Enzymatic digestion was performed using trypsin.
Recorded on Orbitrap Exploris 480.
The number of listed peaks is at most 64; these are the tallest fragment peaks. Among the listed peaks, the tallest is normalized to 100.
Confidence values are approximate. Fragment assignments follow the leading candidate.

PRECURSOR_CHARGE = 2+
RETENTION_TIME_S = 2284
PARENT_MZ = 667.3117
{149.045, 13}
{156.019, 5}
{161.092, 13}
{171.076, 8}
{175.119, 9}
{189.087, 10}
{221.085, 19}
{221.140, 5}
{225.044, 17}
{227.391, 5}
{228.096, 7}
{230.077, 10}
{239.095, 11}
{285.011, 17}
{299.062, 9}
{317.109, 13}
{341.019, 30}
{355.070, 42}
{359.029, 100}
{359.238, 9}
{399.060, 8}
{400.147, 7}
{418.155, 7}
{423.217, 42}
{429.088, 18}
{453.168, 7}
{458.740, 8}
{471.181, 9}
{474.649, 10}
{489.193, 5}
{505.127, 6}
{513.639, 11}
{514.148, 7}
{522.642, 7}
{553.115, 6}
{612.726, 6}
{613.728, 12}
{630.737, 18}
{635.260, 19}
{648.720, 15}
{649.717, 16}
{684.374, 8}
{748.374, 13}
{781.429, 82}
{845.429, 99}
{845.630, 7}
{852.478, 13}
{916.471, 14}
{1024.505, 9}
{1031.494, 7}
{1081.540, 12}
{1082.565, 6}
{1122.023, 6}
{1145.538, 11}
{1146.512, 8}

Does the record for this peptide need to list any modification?
Yes; oxidation on M9.

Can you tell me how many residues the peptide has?
14 residues in total.

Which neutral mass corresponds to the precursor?
With 1.00728 as the proton mass, (m/z − 1.00728) × 2 = 1332.609 Da.

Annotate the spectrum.
161.09 [a2], 171.08 [b2-H2O], 175.12 [y1], 189.09 [b2], 228.10 [b3-H2O], 230.08 [internal GGD], 317.11 [internal SGGD], 359.24 [y3], 400.15 [b5-H2O], 418.16 [b5], 423.22 [y8 2+], 458.74 [y9 2+], 471.18 [b6-H2O], 489.19 [b6], 684.37 [y7-CH4SO], 748.37 [y7], 781.43 [y8-CH4SO], 845.43 [y8], 916.47 [y9], 1031.49 [y10], 1081.54 [y12-CH4SO], 1145.54 [y12]

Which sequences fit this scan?
  TSGGDAPGM(ox)NAAIR (high)

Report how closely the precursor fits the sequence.
Error in ppm: -0.3 (calculated m/z 667.3119).

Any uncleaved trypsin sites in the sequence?
Missed cleavages: none.

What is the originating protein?
ATP-dependent 6-phosphofructokinase (pfkA, Q04L24), residues 8 to 21.